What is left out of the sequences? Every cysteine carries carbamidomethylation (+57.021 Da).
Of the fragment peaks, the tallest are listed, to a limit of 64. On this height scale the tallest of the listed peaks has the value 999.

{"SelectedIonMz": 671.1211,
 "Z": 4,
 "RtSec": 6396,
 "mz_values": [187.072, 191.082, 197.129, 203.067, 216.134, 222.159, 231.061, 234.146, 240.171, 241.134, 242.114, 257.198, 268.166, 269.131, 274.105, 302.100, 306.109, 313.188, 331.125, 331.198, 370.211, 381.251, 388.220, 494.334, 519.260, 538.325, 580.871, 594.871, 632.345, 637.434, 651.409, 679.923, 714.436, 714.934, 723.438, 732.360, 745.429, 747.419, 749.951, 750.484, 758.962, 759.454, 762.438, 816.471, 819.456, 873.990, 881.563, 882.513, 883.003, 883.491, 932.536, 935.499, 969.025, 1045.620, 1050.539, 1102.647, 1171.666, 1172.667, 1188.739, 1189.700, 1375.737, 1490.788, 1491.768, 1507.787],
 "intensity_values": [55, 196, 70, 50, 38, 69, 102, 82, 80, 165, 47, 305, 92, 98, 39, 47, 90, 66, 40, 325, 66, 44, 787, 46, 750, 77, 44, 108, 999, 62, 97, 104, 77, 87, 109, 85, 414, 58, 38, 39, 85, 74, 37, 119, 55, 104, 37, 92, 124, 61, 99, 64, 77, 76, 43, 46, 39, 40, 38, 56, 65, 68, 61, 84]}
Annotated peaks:
mz,ion
234.146,y(2)
331.198,y(3)
388.220,y(4)
519.260,y(5)
632.345,y(6)
745.429,y(7)
935.499,y(8)
1050.539,y(9)
257.198,b(2)
637.434,b(6)
881.563,b(8)
538.325,b(10)²⁺
1188.739,b(11)
594.871,b(11)²⁺
651.409,b(12)²⁺
679.923,b(13)²⁺
723.438,b(14)²⁺
758.962,b(15)²⁺
816.471,b(16)²⁺
873.990,b(17)²⁺
969.025,b(18)²⁺
216.134,y(2)-H2O
313.188,y(3)-H2O
370.211,y(4)-H2O
240.171,b(2)-NH3
714.436,b(14)-H2O²⁺
714.934,b(14)-NH3²⁺
749.951,b(15)-H2O²⁺
187.072,int AD
197.129,int PV
203.067,int DD-CO
231.061,int DD
242.114,int GPS
268.166,int PVA
274.105,int SAD
302.100,int ADD
306.109,int DW(kyn)
331.125,int GSAD
381.251,int PVAL
494.334,int PVALL
Possible identities:
#1 KKPVALLMHGLLGSADDW(kyn)LLMGPSK (probable, 90%)
PTMs: oxidation to kynurenine on W18; Chemical formula: C121H201N31O33S2; Monoisotopic mass: 2680.4445 Da; Mass error: +4.0 ppm; Share of listed intensity explained: 77%; Backbone bonds with an ion: 17 of 24; From protein: Egg-specific protein (693022, Q17219); Protein positions: 232-256; Species: Bombyx mori; Observed mass: 2680.455 Da; Residues the ladder does not order: P3-L6, L7-M8, H9-G10, S24-K25

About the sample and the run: Sample species: Bombyx mori. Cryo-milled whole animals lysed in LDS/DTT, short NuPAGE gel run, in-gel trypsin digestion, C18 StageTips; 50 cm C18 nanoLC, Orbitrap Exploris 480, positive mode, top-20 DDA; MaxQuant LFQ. The sample: material: whole animal; time: egg, freshly laid (white); stage: egg. Proteins were digested with trypsin. Spectra were recorded on Orbitrap Exploris 480 using HCD fragmentation.